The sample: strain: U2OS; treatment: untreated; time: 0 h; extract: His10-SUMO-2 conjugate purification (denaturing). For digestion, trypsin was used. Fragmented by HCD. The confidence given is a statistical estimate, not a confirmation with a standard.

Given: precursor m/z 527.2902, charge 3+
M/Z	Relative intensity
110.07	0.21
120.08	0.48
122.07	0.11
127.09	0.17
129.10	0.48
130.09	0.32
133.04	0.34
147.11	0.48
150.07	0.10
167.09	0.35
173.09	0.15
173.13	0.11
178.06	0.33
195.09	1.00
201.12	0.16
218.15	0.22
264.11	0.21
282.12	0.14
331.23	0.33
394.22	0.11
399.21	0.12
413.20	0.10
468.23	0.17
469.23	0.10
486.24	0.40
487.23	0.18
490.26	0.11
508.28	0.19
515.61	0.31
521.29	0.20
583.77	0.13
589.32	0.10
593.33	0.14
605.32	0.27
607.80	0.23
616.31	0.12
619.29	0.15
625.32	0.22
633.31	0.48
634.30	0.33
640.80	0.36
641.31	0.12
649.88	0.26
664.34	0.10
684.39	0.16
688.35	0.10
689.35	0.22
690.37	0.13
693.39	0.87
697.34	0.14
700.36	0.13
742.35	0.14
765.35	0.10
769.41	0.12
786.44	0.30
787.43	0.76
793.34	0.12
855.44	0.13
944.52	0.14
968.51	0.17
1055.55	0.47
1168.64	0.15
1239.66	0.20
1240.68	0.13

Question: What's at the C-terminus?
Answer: Residue: lysine (K).

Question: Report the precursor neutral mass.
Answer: First m/z − 1.00728, then × 3: 1578.849 Da.

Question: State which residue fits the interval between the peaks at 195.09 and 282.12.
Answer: The spacing of 87.03 matches serine (S), whose residue mass is 87.03.

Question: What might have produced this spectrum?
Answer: GHSLLQAAREADLAK - 99%

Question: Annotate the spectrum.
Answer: 110.07 [H immonium], 129.10 [y1-H2O], 130.09 [y1-NH3], 147.11 [y1], 167.09 [a2], 195.09 [b2], 201.12 [y2-NH3], 218.15 [y2], 264.11 [b3-H2O], 282.12 [b3], 331.23 [y3], 508.28 [b5], 521.29 [precursor-H2O^3+], 593.33 [y11^2+], 616.31 [b12-H2O^2+], 625.32 [b12^2+], 649.88 [y12^2+], 684.39 [y13-H2O^2+], 693.39 [y13^2+], 944.52 [y9], 1055.55 [y10-NH3], 1168.64 [y11-NH3]

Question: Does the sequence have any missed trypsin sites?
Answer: Yes; the enzyme missed 1, after R9.

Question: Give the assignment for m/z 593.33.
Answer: m/z 593.33, ion y11^2+, the last 11 residues (LQAAREADLAK), charge 2+.